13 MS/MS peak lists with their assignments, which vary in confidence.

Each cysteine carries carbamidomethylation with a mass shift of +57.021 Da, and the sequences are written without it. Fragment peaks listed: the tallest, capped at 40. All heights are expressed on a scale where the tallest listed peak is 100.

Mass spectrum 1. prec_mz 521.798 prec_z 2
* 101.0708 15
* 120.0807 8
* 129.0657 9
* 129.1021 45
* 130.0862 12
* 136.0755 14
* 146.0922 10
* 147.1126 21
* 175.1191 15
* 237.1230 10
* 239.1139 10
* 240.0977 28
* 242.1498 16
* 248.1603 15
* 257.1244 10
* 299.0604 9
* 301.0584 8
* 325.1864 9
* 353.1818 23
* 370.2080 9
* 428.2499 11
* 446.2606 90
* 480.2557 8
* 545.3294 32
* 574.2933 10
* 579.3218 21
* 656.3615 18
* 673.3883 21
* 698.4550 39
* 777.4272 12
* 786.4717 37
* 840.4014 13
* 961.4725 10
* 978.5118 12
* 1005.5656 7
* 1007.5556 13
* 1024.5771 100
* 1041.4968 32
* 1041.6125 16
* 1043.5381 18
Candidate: QQLPTNITK
Estimated confidence: 0.85
Other contenders: anything else (prob. 0.15)
Modified residues: none; Bond coverage: 4 of 8; Neutral mass: 1041.581 Da
Fragment annotation: {"101.0708": "a1", "129.1021": "y1-H2O", "130.0862": "y1-NH3", "147.1126": "y1", "239.1139": "b2-H2O", "240.0977": "b2-NH3", "248.1603": "y2", "257.1244": "b2", "353.1818": "b3-NH3", "370.2080": "b3", "656.3615": "y6-NH3", "673.3883": "y6", "777.4272": "b7-H2O", "786.4717": "y7"}

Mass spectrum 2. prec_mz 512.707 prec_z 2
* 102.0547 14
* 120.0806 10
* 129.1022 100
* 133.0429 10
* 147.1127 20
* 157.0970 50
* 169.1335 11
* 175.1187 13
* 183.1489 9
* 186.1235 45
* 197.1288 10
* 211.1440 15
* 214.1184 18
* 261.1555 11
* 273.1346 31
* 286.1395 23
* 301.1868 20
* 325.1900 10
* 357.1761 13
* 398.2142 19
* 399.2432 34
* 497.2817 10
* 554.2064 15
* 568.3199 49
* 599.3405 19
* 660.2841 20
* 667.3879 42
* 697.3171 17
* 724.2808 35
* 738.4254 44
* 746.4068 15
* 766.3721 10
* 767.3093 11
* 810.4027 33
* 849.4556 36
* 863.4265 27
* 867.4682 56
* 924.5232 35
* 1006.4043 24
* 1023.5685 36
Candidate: no confident match
Neutral mass: 1023.399 Da

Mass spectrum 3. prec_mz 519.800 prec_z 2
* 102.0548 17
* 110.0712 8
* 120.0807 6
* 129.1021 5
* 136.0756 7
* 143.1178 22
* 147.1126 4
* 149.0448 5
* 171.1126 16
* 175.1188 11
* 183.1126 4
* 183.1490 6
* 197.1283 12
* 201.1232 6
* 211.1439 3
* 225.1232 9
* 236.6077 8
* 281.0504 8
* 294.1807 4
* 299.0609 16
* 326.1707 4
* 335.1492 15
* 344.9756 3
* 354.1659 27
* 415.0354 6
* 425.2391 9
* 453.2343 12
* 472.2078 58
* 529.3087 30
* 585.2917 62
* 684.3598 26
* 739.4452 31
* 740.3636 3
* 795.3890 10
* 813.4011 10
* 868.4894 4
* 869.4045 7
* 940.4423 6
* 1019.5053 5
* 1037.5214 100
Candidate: GIEPIPSVAR
Estimated confidence: 0.75
Other contenders: anything else (prob. 0.25)
Neutral mass: 1037.585 Da
Fragment annotation: {"102.0548": "imm E", "143.1178": "a2", "171.1126": "b2", "175.1188": "y1", "529.3087": "y5", "739.4452": "y7", "868.4894": "y8"}

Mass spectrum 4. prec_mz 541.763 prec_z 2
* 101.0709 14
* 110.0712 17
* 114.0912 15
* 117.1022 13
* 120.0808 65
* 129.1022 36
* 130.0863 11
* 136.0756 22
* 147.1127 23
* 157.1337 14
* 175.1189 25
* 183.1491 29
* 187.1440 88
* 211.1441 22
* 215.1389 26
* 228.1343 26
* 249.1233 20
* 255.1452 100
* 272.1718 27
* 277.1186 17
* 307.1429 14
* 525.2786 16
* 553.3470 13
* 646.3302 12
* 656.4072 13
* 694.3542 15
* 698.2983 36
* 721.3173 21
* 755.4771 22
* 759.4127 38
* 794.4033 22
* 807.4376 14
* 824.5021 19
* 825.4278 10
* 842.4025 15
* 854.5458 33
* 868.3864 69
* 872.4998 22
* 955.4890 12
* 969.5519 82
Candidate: no peptide assigned
Neutral mass: 1081.511 Da

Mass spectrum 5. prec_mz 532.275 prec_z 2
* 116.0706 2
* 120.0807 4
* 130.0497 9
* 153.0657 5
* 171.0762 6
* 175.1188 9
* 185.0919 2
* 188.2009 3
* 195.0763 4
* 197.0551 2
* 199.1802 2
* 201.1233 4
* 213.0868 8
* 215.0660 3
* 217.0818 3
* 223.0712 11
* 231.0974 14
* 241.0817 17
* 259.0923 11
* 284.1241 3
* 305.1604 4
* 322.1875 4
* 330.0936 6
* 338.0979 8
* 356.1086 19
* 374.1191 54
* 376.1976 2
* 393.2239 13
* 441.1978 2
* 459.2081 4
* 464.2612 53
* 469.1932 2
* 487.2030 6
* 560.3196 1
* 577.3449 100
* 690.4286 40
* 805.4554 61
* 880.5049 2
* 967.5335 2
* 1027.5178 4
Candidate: no confident match
Neutral mass: 1062.535 Da

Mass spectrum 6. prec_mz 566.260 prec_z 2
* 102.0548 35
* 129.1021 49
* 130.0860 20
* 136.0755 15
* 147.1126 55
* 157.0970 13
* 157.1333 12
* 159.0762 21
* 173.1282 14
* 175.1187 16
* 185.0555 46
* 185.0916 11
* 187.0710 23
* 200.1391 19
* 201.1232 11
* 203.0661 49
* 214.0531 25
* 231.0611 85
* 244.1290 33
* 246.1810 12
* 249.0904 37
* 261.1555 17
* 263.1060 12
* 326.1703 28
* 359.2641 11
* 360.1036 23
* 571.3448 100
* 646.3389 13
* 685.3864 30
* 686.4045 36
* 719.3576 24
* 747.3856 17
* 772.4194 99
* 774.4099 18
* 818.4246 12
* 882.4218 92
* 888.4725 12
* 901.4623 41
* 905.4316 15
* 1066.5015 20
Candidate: unknown
Neutral mass: 1130.505 Da

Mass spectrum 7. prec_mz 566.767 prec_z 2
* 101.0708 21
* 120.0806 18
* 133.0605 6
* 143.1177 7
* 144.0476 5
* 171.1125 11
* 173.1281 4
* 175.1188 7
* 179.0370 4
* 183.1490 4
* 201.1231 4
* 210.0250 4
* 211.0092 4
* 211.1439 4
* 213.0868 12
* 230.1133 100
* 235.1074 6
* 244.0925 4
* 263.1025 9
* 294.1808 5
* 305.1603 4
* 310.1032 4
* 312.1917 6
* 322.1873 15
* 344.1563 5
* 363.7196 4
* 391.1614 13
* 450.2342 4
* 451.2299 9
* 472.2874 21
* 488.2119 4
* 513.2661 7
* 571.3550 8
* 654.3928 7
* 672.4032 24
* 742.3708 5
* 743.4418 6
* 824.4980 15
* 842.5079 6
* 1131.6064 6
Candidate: no peptide assigned
Neutral mass: 1131.519 Da

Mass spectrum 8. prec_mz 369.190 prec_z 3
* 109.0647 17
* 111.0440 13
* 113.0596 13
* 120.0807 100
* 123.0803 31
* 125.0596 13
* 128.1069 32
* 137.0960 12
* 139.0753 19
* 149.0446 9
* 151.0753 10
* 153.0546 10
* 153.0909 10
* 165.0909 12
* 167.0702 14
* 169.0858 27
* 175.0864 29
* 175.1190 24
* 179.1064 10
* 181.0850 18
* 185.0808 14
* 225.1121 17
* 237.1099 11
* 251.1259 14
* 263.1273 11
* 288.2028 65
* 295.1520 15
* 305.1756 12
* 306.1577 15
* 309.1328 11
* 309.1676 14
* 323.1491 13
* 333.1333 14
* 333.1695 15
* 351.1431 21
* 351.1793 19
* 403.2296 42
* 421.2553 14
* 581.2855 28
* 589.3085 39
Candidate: no confident match
Neutral mass: 1104.548 Da

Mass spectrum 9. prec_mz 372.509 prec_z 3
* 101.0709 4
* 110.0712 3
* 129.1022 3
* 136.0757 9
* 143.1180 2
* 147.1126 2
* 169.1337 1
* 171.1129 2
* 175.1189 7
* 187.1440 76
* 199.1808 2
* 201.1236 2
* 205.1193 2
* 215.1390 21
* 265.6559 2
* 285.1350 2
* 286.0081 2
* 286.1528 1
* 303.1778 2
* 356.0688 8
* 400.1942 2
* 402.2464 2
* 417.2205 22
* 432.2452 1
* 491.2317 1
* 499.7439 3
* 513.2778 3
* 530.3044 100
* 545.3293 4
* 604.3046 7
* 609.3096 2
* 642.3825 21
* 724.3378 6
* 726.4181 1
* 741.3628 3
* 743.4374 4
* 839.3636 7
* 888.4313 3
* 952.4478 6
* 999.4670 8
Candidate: unassigned
Neutral mass: 1114.505 Da

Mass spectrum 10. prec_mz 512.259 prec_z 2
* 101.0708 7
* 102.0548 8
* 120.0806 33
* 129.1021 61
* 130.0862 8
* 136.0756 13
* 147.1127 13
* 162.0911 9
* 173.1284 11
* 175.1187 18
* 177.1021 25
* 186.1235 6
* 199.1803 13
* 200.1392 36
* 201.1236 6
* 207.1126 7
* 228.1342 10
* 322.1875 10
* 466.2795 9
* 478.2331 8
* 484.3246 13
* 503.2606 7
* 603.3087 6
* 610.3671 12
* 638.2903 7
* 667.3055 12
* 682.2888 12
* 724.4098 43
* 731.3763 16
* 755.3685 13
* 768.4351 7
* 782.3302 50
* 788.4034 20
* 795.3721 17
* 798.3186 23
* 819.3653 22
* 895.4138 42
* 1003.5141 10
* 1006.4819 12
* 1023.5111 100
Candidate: KLDESEFR
Estimated confidence: 0.55
Other contenders: KLDDTEFR (prob. 0.40)
More than one sequence is compatible with the scan.
Neutral mass: 1022.503 Da
Fragment annotation, assuming the first: {"102.0548": "imm E", "120.0806": "imm F", "175.1187": "y1", "322.1875": "y2", "667.3055": "y5", "782.3302": "y6", "895.4138": "y7", "1023.5111": "precursor"}

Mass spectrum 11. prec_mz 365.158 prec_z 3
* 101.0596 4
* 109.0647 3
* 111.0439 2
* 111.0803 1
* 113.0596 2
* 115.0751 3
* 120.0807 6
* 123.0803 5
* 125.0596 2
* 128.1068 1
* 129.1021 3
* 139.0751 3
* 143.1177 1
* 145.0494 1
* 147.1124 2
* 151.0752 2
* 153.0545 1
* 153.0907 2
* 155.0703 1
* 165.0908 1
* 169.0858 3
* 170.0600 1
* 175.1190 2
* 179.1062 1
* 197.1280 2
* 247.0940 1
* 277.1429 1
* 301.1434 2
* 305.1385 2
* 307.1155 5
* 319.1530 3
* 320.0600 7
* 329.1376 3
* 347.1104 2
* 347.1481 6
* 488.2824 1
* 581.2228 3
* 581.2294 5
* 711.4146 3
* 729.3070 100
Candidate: no confident match
Neutral mass: 1092.452 Da

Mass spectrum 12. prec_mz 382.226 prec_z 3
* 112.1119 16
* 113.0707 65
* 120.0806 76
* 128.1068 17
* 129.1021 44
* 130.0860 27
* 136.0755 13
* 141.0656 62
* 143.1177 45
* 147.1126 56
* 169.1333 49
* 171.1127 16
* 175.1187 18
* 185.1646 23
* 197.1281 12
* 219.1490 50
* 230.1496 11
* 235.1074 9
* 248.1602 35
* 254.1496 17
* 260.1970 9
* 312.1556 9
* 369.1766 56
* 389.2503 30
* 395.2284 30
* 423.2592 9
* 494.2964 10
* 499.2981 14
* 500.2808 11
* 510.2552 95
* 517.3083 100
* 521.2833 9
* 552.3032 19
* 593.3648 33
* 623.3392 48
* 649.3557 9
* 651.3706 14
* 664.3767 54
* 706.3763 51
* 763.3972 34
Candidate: unassigned
Neutral mass: 1143.656 Da

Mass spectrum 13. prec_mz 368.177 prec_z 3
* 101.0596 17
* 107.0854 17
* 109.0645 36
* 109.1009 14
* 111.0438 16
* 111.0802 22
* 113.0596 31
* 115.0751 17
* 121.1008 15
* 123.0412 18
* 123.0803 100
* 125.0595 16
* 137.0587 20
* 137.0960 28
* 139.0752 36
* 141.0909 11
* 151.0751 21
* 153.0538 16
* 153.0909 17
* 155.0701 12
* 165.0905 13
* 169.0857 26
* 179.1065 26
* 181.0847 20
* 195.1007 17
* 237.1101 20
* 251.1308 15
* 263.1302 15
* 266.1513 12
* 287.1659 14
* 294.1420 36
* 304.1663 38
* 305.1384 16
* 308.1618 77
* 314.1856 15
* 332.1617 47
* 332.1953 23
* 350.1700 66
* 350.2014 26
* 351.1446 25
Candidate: unknown
Neutral mass: 1101.509 Da

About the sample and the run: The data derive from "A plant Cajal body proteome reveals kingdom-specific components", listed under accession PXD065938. Taxonomy: Nicotiana benthamiana. The digest was prepared with trypsin. These are deconvoluted peaks, so an ion of higher charge, the precursor included, can appear at its 1+ m/z.